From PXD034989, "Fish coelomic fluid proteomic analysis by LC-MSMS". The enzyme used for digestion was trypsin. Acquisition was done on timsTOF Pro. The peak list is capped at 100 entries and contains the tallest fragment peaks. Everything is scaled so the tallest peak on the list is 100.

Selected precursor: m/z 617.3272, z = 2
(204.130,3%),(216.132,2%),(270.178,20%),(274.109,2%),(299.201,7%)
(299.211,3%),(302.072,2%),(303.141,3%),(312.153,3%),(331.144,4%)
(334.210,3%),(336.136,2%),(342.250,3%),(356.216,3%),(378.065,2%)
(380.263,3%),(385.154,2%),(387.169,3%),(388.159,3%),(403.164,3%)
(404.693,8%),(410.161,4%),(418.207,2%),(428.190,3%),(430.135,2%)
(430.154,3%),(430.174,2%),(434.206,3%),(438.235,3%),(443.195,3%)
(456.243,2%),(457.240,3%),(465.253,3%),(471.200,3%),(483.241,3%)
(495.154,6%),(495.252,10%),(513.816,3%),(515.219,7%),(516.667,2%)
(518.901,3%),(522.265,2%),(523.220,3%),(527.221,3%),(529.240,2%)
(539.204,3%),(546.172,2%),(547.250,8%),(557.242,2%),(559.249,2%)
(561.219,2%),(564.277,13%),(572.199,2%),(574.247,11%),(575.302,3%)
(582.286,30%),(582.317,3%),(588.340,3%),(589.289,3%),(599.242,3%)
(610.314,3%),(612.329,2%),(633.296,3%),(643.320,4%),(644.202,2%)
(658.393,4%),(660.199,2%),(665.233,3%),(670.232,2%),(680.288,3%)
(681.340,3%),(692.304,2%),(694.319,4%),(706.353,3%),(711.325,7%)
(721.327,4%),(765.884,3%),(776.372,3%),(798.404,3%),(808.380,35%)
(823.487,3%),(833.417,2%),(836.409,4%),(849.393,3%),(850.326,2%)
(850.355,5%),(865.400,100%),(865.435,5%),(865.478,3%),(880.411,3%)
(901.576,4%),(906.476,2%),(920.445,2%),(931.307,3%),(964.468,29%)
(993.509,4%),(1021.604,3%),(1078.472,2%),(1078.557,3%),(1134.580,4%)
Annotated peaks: y4 = 438.24; y5 = 495.25; y6 = 582.29; y7 = 711.33; y8 = 808.38; y8^2 = 404.69; y9 = 865.40; y10 = 964.47; y12 = 1134.58; b3 = 270.18; y2-H2O = 216.13; y6-H2O = 564.28
Top hit: VGLVGPESGFGSK (very strong, 99%)
Formula: C55H88N14O18 | Calculated mass: 1232.6401 Da | Mass error: -0.2 ppm | Share of listed intensity explained: 49% | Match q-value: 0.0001 | Source protein: Alpha-2-macroglobulin-like protein 1 (LOC113058360, A0A6P6LEE5) | Residues: 709-721 | Precursor neutral mass: 1232.640 Da | Residues whose order the peaks leave open: G2-L3, F10-K13